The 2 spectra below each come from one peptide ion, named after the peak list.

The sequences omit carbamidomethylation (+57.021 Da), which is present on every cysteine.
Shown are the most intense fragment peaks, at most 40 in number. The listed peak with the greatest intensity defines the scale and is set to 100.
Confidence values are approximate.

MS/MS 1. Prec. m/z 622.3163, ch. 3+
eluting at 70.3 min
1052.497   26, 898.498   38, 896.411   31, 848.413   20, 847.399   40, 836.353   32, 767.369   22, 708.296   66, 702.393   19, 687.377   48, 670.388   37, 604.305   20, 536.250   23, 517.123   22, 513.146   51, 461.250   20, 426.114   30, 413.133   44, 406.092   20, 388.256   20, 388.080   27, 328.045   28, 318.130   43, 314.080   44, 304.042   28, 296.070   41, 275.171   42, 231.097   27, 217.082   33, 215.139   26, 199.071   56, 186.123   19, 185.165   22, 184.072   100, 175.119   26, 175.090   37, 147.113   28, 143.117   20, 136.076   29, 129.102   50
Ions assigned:
175.119: y(1) +R
536.250: y(4) +EMT
708.296: y(6) +GD
836.353: y(7) +Q
Suggested sequence: KIKGGSVVEMQGDEMTR
Assignment confidence: high, 90%

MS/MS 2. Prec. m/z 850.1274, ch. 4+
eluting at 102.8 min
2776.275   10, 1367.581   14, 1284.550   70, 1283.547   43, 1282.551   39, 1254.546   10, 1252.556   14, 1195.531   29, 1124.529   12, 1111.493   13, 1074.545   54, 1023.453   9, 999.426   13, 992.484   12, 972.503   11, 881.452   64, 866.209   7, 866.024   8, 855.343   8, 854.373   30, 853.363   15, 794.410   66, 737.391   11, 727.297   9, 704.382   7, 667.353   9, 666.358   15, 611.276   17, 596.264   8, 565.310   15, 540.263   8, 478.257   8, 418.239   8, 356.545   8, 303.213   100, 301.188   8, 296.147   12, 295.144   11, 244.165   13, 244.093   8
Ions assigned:
303.213: y(2) +KR
418.239: y(3) +D
565.310: y(4) +F
666.358: y(5) +T
737.391: y(6) +A
794.410: y(7) +G
881.452: y(8) +S
1124.529: y(10) +DQ
540.263: b(5)
992.484: y(9)-NH3
1254.546: y(22)-NH3^2
Suggested sequence: MTVAHM[+15.9949]WFDNQIHEADTTEDQSGATFDKR
Assignment confidence: high, 85%
Runners-up: something unlisted (very low, 15%)

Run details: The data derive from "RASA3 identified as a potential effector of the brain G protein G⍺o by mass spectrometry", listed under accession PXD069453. Sample source (organism): Mus musculus. Experimental condition: material: whole brain lysate immunoprecipitate; treatment: anti-Gαo IP, GTPγS; dose: 100 µM nucleotide; extract: gel plug in-gel tryptic digest. The protease used was trypsin. Instrument and fragmentation method: Q Exactive Plus, HCD.